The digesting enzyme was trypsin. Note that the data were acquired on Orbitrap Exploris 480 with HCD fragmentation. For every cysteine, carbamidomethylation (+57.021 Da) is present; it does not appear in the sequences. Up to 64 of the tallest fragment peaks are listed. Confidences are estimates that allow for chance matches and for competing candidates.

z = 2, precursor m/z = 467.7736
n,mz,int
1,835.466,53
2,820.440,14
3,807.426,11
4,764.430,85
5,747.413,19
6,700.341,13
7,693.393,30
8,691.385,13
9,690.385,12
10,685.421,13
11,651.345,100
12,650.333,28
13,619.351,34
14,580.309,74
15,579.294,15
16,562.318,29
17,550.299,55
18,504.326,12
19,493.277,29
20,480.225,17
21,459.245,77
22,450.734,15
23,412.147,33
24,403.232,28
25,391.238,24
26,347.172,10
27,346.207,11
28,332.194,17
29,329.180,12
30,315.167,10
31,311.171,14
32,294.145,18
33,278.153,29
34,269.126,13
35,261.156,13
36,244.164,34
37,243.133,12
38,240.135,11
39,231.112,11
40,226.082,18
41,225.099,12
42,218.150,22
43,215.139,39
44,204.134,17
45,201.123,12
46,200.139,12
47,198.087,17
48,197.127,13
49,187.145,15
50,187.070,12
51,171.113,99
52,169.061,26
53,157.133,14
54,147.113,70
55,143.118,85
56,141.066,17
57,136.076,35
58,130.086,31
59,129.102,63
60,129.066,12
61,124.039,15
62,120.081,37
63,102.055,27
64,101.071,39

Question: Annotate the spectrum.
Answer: {"y1": 147.113, "y2": 204.134, "y3": 332.194, "y4": 403.232, "y5": 550.299, "y6": 651.345, "y7": 764.430, "y8": 835.466, "b2": 171.113, "y1-H2O": 129.102, "y1-NH3": 130.086, "y3-NH3": 315.167, "a2": 143.118, "internal FAQ": 347.172, "Q immonium": 101.071, "F immonium": 120.081}

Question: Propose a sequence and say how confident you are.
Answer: VALTFAQGK, 99%

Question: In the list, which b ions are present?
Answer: b2.